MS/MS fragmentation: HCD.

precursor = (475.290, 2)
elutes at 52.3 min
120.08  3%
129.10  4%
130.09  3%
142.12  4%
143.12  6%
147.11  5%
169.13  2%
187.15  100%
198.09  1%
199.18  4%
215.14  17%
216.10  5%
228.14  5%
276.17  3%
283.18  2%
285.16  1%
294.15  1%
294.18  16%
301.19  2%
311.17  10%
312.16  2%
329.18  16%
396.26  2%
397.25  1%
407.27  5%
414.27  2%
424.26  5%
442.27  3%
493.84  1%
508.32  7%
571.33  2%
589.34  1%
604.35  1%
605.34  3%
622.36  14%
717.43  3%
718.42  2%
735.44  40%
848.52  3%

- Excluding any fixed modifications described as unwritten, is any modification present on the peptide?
  Modifications to report: none.

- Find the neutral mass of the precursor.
  948.565 Da, found by subtracting 1.00728 from the m/z and multiplying the difference by 2.

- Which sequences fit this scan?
  TLINTLFK
Confidence: firm

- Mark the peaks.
  120.08 (Imm-F); 129.10 (y1-H2O); 130.09 (y1-NH3); 147.11 (y1); 187.15 (a2); 198.09 (internal NT-H2O); 215.14 (b2); 216.10 (internal NT); 228.14 (internal IN); 276.17 (y2-H2O); 294.18 (y2); 311.17 (internal INT-H2O); 329.18 (internal INT); 407.27 (y3); 414.27 (a4); 424.26 (b4-H2O); 442.27 (b4); 508.32 (y4); 604.35 (y5-H2O); 605.34 (y5-NH3); 622.36 (y5); 717.43 (y6-H2O); 718.42 (y6-NH3); 735.44 (y6); 848.52 (y7)

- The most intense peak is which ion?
  The peak at m/z 187.15 comes from a2, that is, the first 2 residues (TL), charge 1+, minus CO.

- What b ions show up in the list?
  b2 and b4.